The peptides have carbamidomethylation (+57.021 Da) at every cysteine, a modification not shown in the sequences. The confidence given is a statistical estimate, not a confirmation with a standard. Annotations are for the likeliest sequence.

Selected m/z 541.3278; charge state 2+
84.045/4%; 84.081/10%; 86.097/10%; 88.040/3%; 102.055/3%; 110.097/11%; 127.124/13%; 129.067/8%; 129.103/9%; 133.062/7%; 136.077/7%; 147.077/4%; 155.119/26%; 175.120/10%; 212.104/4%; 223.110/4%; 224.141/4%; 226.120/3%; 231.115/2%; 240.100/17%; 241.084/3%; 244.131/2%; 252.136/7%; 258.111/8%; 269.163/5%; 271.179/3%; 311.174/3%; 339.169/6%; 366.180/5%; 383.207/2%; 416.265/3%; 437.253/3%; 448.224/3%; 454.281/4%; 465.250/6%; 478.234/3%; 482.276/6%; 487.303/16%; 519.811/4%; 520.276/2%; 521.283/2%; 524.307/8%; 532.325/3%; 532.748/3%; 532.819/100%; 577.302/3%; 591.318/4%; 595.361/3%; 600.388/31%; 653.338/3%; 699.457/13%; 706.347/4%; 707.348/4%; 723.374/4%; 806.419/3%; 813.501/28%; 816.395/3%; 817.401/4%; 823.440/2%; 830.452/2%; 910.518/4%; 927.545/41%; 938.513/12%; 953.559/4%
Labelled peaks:
y1: 175.12
y3: 416.27
y4: 487.30
y5: 600.39
y6: 699.46
y7: 813.50
y8: 927.55
b1: 155.12
b2: 269.16
b3: 383.21
b4: 482.28
b5: 595.36
y2-NH3: 271.18
y8-NH3: 910.52
b2-NH3: 252.14
b3-NH3: 366.18
b4-NH3: 465.25
a1: 127.12
a4: 454.28
precursor-H2O++: 532.33
precursor-NH3++: 532.82
Imm-Q-NH3: 84.05
Imm-K-NH3: 84.08
Imm-L/I: 86.10
Proposed sequence: [+26.0157]-KNNVIAQLR
Est. probability: 0.85
Mods: an acetaldehyde adduct on the N-terminus | Theoretical neutral mass: 1080.6404 Da | Share of listed intensity explained: 65% | Cleavages seen: 7 of 8 | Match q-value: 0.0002 | Order taken from the database: Q7-L8

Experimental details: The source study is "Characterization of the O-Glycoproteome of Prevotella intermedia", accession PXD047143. The sample was obtained from Prevotella intermedia ATCC 25611 = DSM 20706. Sample details: strain: ATCC 25611. Peptides were generated by digestion with trypsin. The data come from Orbitrap Fusion Lumos.